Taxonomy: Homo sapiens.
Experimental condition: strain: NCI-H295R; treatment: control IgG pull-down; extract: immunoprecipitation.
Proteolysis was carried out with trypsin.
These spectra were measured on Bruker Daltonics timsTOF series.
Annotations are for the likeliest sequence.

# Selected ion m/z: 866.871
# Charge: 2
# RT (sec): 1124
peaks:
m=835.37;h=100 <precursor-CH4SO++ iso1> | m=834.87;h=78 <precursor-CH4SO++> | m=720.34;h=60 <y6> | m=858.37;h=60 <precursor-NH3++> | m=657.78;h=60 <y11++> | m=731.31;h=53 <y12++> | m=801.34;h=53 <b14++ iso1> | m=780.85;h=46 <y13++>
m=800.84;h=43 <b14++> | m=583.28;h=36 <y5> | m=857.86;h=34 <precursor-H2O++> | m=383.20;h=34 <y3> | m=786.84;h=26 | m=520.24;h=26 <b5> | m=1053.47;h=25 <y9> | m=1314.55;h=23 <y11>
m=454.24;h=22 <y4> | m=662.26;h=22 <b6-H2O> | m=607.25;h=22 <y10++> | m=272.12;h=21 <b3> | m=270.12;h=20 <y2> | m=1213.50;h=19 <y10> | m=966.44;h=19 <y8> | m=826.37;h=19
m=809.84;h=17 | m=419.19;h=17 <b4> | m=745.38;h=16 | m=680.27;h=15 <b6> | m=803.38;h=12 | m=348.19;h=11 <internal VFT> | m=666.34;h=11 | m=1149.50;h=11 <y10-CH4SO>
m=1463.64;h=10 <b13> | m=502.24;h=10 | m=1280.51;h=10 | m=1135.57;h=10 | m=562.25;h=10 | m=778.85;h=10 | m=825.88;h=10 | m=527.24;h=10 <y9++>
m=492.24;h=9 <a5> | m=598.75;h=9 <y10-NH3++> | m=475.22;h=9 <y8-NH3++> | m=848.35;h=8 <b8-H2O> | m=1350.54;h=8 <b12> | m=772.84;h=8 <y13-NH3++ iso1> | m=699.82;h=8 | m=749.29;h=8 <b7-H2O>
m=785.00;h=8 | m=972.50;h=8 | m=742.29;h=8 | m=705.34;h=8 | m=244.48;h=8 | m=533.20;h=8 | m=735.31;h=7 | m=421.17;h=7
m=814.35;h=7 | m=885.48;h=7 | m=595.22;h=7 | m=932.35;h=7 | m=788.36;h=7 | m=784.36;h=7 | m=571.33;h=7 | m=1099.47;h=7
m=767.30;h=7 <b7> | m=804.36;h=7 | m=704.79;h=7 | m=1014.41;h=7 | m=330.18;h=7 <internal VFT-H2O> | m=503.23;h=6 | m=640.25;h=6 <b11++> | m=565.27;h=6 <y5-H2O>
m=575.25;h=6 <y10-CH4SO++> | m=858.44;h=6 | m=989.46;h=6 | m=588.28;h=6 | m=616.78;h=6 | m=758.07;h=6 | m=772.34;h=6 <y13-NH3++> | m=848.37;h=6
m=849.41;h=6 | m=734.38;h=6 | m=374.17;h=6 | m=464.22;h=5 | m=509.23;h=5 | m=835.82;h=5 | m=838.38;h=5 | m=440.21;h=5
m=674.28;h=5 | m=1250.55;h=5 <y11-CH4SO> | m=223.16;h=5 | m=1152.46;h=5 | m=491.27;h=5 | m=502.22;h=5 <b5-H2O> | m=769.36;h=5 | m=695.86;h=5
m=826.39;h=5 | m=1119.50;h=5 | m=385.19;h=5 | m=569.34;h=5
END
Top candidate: GDVFTC(+57.02)SVM(+15.99)HEALHN (99%)
PTMs: carbamidomethylation on C6 and oxidation on M9; Molecular formula: C72H109N21O25S2; Theoretical neutral mass: 1731.7345 Da; Explained intensity: 70%; Bonds covered: 12 of 14; Neutral mass: 1731.727 Da; Peptide ends: one end was not made by the enzyme